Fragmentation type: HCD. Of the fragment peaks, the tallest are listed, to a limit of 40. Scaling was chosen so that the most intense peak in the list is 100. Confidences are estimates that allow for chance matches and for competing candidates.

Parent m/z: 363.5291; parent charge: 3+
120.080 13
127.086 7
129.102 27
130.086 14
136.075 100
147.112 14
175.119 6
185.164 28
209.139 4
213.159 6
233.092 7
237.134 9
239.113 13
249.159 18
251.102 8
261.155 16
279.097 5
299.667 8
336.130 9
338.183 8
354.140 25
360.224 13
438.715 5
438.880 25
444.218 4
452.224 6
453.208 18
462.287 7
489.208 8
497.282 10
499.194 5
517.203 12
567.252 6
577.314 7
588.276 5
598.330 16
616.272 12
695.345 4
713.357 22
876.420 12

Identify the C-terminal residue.
It is lysine (K).

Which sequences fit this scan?
VLYDTHVNK [99%]

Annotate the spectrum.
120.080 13 ?
127.086 7 ?
129.102 27 y1-H2O
130.086 14 y1-NH3
136.075 100 imm. Y
147.112 14 y1
175.119 6 ?
185.164 28 a2
209.139 4 HV-CO internal
213.159 6 b2
233.092 7 ?
237.134 9 HV internal
239.113 13 TH internal
249.159 18 ?
251.102 8 YD-CO internal
261.155 16 y2
279.097 5 YD internal
299.667 8 y5++
336.130 9 DTH-H2O internal
338.183 8 THV internal
354.140 25 DTH internal
360.224 13 y3
438.715 5 y7++
438.880 25 ?
444.218 4 ?
452.224 6 THVN internal
453.208 18 DTHV internal
462.287 7 ?
489.208 8 ?
497.282 10 y4
499.194 5 ?
517.203 12 YDTH internal
567.252 6 ?
577.314 7 ?
588.276 5 ?
598.330 16 y5
616.272 12 ?
695.345 4 y6-H2O
713.357 22 y6
876.420 12 y7

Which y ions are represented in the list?
y1, y2, y3, y4, y5, y6 and y7.